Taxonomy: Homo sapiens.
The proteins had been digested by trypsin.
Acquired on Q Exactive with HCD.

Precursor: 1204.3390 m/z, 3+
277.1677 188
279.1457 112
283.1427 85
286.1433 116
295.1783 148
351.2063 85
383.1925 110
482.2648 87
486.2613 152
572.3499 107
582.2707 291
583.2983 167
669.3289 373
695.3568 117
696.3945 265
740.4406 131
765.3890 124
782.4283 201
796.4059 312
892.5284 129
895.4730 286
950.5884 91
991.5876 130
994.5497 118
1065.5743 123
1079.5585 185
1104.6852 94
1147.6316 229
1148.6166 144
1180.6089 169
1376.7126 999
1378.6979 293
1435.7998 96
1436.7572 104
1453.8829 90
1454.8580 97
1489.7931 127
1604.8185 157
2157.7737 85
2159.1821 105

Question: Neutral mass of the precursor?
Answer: 3609.995 Da, which is the difference m/z − 1.00728 multiplied by 3.

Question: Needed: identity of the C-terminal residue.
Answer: Asparagine (N).

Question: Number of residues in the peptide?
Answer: 35 residues.

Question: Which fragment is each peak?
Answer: [(582.2707, "y5+"), (695.3568, "y6+"), (796.4059, "y7+"), (895.4730, "y8+"), (994.5497, "y9+"), (1065.5743, "y10+"), (1180.6089, "y11+"), (1376.7126, "y13+"), (1489.7931, "y14+"), (1604.8185, "y15+"), (1079.5585, "y21++"), (1147.6316, "y33+++"), (286.1433, "b3+"), (486.2613, "b5+"), (583.2983, "b6+"), (696.3945, "b7+"), (892.5284, "b9+"), (991.5876, "b10+"), (1104.6852, "b11+"), (1435.7998, "b14-H2O+"), (283.1427, "int PAN"), (482.2648, "int PVDAV"), (572.3499, "int PVVLY")]

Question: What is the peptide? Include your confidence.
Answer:
* VADLSPIPVVLYSVPANTGLDLPVDAVVTLSQHPN, firm, 99%